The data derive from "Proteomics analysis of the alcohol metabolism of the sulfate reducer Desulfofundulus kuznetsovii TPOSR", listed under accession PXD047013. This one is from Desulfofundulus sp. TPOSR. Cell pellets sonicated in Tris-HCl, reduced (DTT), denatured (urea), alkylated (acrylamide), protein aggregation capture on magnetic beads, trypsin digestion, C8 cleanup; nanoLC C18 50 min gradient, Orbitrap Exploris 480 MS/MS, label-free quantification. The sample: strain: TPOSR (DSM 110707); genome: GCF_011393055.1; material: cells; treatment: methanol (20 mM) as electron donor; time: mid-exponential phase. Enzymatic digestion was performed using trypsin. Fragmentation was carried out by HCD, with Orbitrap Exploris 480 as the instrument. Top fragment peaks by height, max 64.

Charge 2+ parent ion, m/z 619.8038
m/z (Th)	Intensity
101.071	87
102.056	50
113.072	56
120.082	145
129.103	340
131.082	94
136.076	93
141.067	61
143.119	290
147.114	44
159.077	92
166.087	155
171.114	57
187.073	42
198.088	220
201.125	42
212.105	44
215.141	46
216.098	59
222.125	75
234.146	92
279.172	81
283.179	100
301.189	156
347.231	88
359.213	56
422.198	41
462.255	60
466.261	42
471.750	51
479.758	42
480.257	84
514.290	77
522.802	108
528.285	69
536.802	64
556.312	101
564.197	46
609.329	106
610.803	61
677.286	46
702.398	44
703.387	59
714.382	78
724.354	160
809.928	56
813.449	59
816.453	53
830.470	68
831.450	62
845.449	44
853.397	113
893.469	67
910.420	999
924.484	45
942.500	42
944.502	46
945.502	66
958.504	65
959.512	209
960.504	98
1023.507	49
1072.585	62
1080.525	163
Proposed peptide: GTGIGEDFDLSK
Confidence: 75%
Not ruled out: GTGIGEDFDISK, probability 20%
The I/L forms fit the peaks equally well.
Peak identities (best match): 147.114 y_1, 234.146 y_2, 347.231 y_3, 462.255 y_4, 609.329 y_5, 724.354 y_6, 853.397 y_7, 910.420 y_8, 1023.507 y_9, 1080.525 y_10, 159.077 b_2, 216.098 b_3, 129.103 y_1-H2O, 141.067 b_2-H2O, 198.088 b_3-H2O, 131.082 a_2, 143.119 int GI-CO, 171.114 int GI, 187.073 int GE, 201.125 int LS, 102.056 E immonium, 120.082 F immonium